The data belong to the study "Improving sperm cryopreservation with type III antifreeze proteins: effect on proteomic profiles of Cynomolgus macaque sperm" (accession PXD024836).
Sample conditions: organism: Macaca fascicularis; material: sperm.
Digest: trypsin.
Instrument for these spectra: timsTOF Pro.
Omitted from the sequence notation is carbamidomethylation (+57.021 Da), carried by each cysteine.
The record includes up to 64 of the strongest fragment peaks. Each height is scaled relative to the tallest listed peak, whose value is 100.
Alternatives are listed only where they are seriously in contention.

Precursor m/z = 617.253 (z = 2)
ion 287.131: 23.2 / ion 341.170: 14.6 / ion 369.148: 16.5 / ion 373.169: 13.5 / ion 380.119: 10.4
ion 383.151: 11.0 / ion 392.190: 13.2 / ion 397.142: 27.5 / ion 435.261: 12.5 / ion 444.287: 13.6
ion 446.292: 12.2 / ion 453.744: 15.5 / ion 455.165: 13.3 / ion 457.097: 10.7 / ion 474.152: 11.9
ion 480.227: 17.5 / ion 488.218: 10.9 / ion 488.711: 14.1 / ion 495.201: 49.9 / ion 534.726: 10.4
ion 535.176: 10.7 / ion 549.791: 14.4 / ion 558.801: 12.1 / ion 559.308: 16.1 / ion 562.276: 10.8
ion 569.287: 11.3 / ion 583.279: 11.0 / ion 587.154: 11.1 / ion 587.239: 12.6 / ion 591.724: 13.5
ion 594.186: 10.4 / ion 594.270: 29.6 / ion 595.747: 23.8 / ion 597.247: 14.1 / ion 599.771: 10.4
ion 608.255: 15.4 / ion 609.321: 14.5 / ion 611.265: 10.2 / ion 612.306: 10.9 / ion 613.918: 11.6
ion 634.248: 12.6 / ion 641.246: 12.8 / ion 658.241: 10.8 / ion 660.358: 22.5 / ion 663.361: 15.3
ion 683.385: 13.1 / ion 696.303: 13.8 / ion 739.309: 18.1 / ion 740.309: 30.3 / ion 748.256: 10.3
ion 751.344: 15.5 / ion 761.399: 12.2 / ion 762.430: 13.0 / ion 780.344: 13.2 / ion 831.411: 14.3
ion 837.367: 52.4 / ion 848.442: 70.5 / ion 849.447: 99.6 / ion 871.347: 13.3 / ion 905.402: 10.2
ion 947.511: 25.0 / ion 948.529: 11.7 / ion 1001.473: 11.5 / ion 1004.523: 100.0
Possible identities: {"[+43.0058]-SEHGWVMCGK": "long shot"}
Observed mass: 1232.491 Da
Fragment matches:
ion 287.131: 23.2 <none> / ion 341.170: 14.6 <none> / ion 369.148: 16.5 <a3> / ion 373.169: 13.5 <none> / ion 380.119: 10.4 <none>
ion 383.151: 11.0 <none> / ion 392.190: 13.2 <none> / ion 397.142: 27.5 <b3> / ion 435.261: 12.5 <none> / ion 444.287: 13.6 <none>
ion 446.292: 12.2 <none> / ion 453.744: 15.5 <none> / ion 455.165: 13.3 <none> / ion 457.097: 10.7 <none> / ion 474.152: 11.9 <none>
ion 480.227: 17.5 <none> / ion 488.218: 10.9 <none> / ion 488.711: 14.1 <none> / ion 495.201: 49.9 <y4> / ion 534.726: 10.4 <none>
ion 535.176: 10.7 <none> / ion 549.791: 14.4 <none> / ion 558.801: 12.1 <none> / ion 559.308: 16.1 <none> / ion 562.276: 10.8 <none>
ion 569.287: 11.3 <none> / ion 583.279: 11.0 <none> / ion 587.154: 11.1 <none> / ion 587.239: 12.6 <none> / ion 591.724: 13.5 <none>
ion 594.186: 10.4 <none> / ion 594.270: 29.6 <y5> / ion 595.747: 23.8 <none> / ion 597.247: 14.1 <none> / ion 599.771: 10.4 <none>
ion 608.255: 15.4 <parent-H2O++> / ion 609.321: 14.5 <none> / ion 611.265: 10.2 <none> / ion 612.306: 10.9 <none> / ion 613.918: 11.6 <none>
ion 634.248: 12.6 <none> / ion 641.246: 12.8 <none> / ion 658.241: 10.8 <none> / ion 660.358: 22.5 <none> / ion 663.361: 15.3 <none>
ion 683.385: 13.1 <none> / ion 696.303: 13.8 <none> / ion 739.309: 18.1 <b6> / ion 740.309: 30.3 <none> / ion 748.256: 10.3 <none>
ion 751.344: 15.5 <none> / ion 761.399: 12.2 <none> / ion 762.430: 13.0 <none> / ion 780.344: 13.2 <y6> / ion 831.411: 14.3 <none>
ion 837.367: 52.4 <y7> / ion 848.442: 70.5 <none> / ion 849.447: 99.6 <none> / ion 871.347: 13.3 <none> / ion 905.402: 10.2 <none>
ion 947.511: 25.0 <none> / ion 948.529: 11.7 <none> / ion 1001.473: 11.5 <none> / ion 1004.523: 100.0 <none>